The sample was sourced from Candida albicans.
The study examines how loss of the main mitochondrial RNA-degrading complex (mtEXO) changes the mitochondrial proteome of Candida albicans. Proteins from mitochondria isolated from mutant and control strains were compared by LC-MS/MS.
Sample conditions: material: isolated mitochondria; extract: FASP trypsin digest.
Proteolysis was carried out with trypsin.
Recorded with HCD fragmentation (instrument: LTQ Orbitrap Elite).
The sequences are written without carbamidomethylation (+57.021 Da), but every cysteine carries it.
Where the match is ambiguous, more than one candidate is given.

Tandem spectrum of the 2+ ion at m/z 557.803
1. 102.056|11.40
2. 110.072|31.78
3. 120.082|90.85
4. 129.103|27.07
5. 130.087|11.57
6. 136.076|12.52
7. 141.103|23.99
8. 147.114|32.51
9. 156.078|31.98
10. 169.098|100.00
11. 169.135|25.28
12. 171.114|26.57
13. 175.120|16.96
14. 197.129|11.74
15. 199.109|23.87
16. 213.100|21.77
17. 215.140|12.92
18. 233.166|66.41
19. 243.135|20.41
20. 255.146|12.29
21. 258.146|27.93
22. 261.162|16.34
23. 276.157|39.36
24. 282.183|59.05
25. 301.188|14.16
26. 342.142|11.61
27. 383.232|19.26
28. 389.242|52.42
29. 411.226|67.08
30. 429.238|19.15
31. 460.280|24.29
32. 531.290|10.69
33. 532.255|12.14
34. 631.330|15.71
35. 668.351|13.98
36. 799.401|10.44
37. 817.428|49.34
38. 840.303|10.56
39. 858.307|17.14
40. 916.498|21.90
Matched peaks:
y(1)-H2O: 129.103
y(1)-NH3: 130.087
y(1): 147.114
a(2): 171.114
b(2): 199.109
y(3): 301.188
y(5): 532.255
y(6): 631.330
y(8): 817.428
y(9): 916.498
Best candidate: TPVSVVCAGPK - 99%
Modifications: only the fixed ones
Molecular formula: C48H83N13O15S
Matched intensity: 21%
Backbone bonds with an ion: 6 of 10
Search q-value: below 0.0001